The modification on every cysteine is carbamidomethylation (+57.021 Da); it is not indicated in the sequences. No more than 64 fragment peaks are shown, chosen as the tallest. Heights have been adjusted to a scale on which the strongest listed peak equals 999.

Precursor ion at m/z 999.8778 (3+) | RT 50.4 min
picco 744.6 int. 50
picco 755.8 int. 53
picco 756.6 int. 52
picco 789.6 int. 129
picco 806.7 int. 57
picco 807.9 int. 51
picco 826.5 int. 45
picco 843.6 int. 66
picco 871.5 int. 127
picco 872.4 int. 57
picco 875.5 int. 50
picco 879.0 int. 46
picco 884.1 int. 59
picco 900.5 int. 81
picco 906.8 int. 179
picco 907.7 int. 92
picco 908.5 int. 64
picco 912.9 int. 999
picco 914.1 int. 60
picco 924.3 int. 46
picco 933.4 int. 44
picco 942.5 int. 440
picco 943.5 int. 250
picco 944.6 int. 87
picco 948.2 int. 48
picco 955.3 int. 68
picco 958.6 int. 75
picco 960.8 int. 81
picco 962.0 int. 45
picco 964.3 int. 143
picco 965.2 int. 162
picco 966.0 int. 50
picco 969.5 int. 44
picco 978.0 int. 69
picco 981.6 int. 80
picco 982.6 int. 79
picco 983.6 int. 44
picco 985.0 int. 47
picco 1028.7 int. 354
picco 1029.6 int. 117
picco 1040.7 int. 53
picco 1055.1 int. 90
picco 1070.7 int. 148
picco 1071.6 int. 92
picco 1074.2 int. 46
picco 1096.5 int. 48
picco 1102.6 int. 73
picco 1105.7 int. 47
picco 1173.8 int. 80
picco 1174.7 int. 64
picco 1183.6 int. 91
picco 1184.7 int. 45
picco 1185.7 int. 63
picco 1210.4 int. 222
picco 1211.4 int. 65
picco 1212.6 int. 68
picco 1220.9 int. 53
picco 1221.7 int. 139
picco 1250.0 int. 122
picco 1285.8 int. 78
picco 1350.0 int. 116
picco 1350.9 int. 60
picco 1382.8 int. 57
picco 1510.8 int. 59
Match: WIEAGPVVLKHPASEAEIQPQTQVTLR - 90%
Modified residues: none
Elemental formula: C135H217N37O40
Precursor error: +1.1 ppm
Explained intensity: 30%
Neutral mass: 2996.612 Da
Order not shown by the fragments: W1-I2, E3-A4, G5-E15, P20-R27
Marked peaks:
picco 744.6 int. 50 (unknown)
picco 755.8 int. 53 (unknown)
picco 756.6 int. 52 (unknown)
picco 789.6 int. 129 (unknown)
picco 806.7 int. 57 (unknown)
picco 807.9 int. 51 (b15^2+)
picco 826.5 int. 45 (unknown)
picco 843.6 int. 66 (b16^2+)
picco 871.5 int. 127 (unknown)
picco 872.4 int. 57 (unknown)
picco 875.5 int. 50 (unknown)
picco 879.0 int. 46 (unknown)
picco 884.1 int. 59 (unknown)
picco 900.5 int. 81 (y25^3+)
picco 906.8 int. 179 (unknown)
picco 907.7 int. 92 (unknown)
picco 908.5 int. 64 (unknown)
picco 912.9 int. 999 (unknown)
picco 914.1 int. 60 (unknown)
picco 924.3 int. 46 (unknown)
picco 933.4 int. 44 (unknown)
picco 942.5 int. 440 (y8)
picco 943.5 int. 250 (y8 M+1)
picco 944.6 int. 87 (unknown)
picco 948.2 int. 48 (unknown)
picco 955.3 int. 68 (unknown)
picco 958.6 int. 75 (unknown)
picco 960.8 int. 81 (unknown)
picco 962.0 int. 45 (unknown)
picco 964.3 int. 143 (b18^2+)
picco 965.2 int. 162 (unknown)
picco 966.0 int. 50 (unknown)
picco 969.5 int. 44 (unknown)
picco 978.0 int. 69 (unknown)
picco 981.6 int. 80 (unknown)
picco 982.6 int. 79 (unknown)
picco 983.6 int. 44 (unknown)
picco 985.0 int. 47 (unknown)
picco 1028.7 int. 354 (b19^2+)
picco 1029.6 int. 117 (unknown)
picco 1040.7 int. 53 (unknown)
picco 1055.1 int. 90 (unknown)
picco 1070.7 int. 148 (y9)
picco 1071.6 int. 92 (y9 M+1)
picco 1074.2 int. 46 (unknown)
picco 1096.5 int. 48 (unknown)
picco 1102.6 int. 73 (unknown)
picco 1105.7 int. 47 (unknown)
picco 1173.8 int. 80 (unknown)
picco 1174.7 int. 64 (unknown)
picco 1183.6 int. 91 (y10)
picco 1184.7 int. 45 (y10 M+1)
picco 1185.7 int. 63 (unknown)
picco 1210.4 int. 222 (unknown)
picco 1211.4 int. 65 (unknown)
picco 1212.6 int. 68 (unknown)
picco 1220.9 int. 53 (unknown)
picco 1221.7 int. 139 (unknown)
picco 1250.0 int. 122 (y23^2+)
picco 1285.8 int. 78 (unknown)
picco 1350.0 int. 116 (y25^2+)
picco 1350.9 int. 60 (unknown)
picco 1382.8 int. 57 (unknown)
picco 1510.8 int. 59 (unknown)

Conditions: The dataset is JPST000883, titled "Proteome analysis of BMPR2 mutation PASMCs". The material is from Mus musculus. The peptides result from digestion with trypsin. Spectrometer: Orbitrap Fusion ETD. MS2 resolution: low (0.5 m/z tolerance).